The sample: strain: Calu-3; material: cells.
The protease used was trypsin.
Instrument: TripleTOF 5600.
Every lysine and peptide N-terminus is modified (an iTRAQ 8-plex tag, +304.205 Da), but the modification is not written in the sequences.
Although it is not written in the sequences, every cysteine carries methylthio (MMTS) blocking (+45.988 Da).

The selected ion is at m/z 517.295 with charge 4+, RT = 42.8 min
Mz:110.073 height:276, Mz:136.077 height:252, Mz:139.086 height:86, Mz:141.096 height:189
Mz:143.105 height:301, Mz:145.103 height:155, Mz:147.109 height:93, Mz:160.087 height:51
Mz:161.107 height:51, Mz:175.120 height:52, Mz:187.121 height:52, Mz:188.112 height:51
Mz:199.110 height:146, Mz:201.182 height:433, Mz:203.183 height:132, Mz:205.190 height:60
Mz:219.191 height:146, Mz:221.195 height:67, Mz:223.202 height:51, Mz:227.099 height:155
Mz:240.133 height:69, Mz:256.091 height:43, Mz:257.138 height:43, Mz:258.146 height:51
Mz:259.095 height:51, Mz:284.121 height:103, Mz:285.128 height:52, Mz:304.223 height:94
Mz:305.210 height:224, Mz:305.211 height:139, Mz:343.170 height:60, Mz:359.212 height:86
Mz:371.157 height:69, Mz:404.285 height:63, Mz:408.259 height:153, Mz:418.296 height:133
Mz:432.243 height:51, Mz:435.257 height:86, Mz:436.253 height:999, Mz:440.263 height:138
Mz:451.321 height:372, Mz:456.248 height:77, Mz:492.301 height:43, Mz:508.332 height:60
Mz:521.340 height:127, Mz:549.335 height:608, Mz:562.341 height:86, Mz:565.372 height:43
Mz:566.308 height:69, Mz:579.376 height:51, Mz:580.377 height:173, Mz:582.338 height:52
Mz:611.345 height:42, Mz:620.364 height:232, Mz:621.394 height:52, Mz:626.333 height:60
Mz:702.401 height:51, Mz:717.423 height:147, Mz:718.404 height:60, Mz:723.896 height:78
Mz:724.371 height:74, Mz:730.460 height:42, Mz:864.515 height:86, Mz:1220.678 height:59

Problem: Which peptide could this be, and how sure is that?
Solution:
1) MIAPEGSLVFHEK (99%)

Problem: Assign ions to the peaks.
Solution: [(436.253, "b1"), (549.335, "b2"), (451.321, "y1"), (110.073, "immonium H"), (620.364, "b3"), (408.259, "a1"), (717.423, "b4"), (305.211, "cleaved tag"), (521.340, "a2"), (284.121, "int. PEG"), (359.212, "y3++"), (562.341, "y2-H2O"), (723.896, "y10++"), (240.133, "int. GSL-H2O"), (371.157, "int. PEGS"), (1220.678, "y8"), (582.338, "y7++"), (258.146, "int. GSL")]

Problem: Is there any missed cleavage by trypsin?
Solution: None.

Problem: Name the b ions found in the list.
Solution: b1, b2, b3 and b4.